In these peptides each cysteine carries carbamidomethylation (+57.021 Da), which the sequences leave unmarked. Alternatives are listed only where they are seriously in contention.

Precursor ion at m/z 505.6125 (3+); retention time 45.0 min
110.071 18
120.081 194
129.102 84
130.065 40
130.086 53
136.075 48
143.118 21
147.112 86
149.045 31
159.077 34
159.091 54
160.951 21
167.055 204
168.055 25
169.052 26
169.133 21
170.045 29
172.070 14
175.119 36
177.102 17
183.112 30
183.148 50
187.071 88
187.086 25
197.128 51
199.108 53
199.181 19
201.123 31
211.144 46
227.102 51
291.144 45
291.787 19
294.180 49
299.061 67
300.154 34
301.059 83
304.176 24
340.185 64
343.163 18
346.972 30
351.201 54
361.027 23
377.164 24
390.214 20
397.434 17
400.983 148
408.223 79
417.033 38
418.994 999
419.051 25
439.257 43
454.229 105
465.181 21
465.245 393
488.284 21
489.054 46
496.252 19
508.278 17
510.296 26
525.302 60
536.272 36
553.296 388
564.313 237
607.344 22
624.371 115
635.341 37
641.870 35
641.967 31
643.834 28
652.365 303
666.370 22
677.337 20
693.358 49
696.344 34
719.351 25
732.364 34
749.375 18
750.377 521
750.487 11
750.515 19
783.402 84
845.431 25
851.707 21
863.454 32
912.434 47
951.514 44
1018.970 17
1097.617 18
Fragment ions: 120.081 -> imm(F), 129.102 -> y1-H2O, 130.086 -> y1-NH3, 147.112 -> y1, 159.077 -> internal-GE-CO, 169.133 -> a2, 172.070 -> internal-GGG, 183.148 -> internal-PI-CO, 187.071 -> internal-GE, 197.128 -> b2, 211.144 -> internal-PI, 294.180 -> y2, 300.154 -> internal-LGE, 340.185 -> internal-PIE, 343.163 -> internal-ENV, 351.201 -> y3, 390.214 -> y4-H2O, 408.223 -> y4, 439.257 -> b4, 454.229 -> internal-PIEN, 465.245 -> y5, 525.302 -> a5, 536.272 -> b5-NH3, 553.296 -> b5, 564.313 -> y6, 624.371 -> a6, 635.341 -> b6-NH3, 652.365 -> b6, 693.358 -> y7, 732.364 -> y8-H2O, 750.377 -> y8, 863.454 -> y9, 951.514 -> b9
Call: VPIENVLGEVGGGFK
Probability: 99%
Calculated mass: 1513.8140 Da
Precursor mass error: +1.1 ppm
Bonds covered: 12 of 14
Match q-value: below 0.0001
Neutral mass: 1513.816 Da
Order not fixed by the main ion series: V1-P2, I3-E4

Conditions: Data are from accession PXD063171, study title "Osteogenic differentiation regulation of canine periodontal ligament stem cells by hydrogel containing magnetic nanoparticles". The sample was prepared from Canis lupus lupus. The study tests whether an injectable silk fibroin hydrogel containing magnetic nanohydroxyapatite and/or osteogenic growth peptide promotes osteogenic differentiation of canine periodontal ligament stem cells. Proteomics of cells cultured with the different hydrogel formulations was used to identify the signalling pathways involved. Sample conditions: material: periodontal ligament stem cells. Proteolytic enzyme: trypsin. Run on Q Exactive.